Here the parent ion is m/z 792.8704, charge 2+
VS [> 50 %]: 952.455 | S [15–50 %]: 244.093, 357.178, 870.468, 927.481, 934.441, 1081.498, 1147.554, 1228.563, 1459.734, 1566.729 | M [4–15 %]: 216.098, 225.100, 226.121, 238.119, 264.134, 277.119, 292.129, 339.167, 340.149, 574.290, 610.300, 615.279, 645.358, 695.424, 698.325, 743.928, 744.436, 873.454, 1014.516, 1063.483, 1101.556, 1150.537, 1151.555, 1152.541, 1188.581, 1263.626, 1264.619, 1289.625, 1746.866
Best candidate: QDLFEPSSANTEDK(+4.03), 90%
PTMs: a SILAC label on K14
Chemical formula: C66H97[2H]4N17O28
Calculated mass: 1583.7253 Da
Source protein: Serine/threonine-protein phosphatase 6 regulatory subunit 3 (PPP6R3, Q5H9R7)
Location: 659-672
Neutral mass: 1583.726 Da
Residues whose order the peaks leave open: Q1-D2, P6-A9, N10-K14
Labelled peaks: 610.300 -> y5+, 952.455 -> y9+, 1081.498 -> y10+ +E, 1228.563 -> y11+ +F, 244.093 -> b2+ +QD, 357.178 -> b3+ +L, 934.441 -> y9-H2O+, 1063.483 -> y10-H2O+, 339.167 -> b3-H2O+, 340.149 -> b3-NH3+, 615.279 -> b5-H2O+, 216.098 -> a2+, 277.119 -> internal FE

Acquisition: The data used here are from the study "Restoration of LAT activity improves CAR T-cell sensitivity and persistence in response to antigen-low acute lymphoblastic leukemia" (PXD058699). The material is from Homo sapiens. The proteins were cleaved with trypsin. The instrument in this experiment was Q Exactive HF-X. Processing: isotope clusters collapsed and converted to charge 1; other peaks left as measured.